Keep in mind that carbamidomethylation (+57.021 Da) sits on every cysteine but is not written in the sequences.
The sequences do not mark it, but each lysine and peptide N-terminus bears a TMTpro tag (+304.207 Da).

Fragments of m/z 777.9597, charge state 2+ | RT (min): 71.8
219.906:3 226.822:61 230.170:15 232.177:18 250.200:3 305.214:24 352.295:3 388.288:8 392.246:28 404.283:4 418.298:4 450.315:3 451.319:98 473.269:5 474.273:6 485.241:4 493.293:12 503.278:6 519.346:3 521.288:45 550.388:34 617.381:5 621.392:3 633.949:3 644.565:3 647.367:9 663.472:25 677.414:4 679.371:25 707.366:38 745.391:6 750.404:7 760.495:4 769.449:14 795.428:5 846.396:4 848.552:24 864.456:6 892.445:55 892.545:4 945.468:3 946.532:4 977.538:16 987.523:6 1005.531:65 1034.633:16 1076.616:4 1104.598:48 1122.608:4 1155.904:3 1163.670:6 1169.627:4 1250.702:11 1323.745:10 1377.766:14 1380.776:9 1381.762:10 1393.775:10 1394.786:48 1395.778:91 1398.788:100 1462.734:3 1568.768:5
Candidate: SEWANLVK [99%]
Modifications: only the fixed ones; Calculated mass: 1553.9063 Da; Mass error: -0.9 ppm; Matched intensity: 53%; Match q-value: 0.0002; Precursor neutral mass: 1553.905 Da; Order not fixed by the main ion series: A4-N5
Fragment ions: {"305.214": "cleaved tag", "392.246": "b1+", "451.319": "y1+", "493.293": "a2+", "503.278": "b2-H2O+", "521.288": "b2+", "550.388": "y2+", "663.472": "y3+", "679.371": "a3+", "707.366": "b3+", "769.449": "precursor-NH3++", "848.552": "y5+", "864.456": "a5+", "892.445": "b5+", "977.538": "a6+", "987.523": "b6-H2O+", "1005.531": "b6+", "1034.633": "y6+", "1104.598": "b7+", "1163.670": "y7+"}

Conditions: Protein cleavage by trypsin. MS used: Orbitrap Fusion Lumos.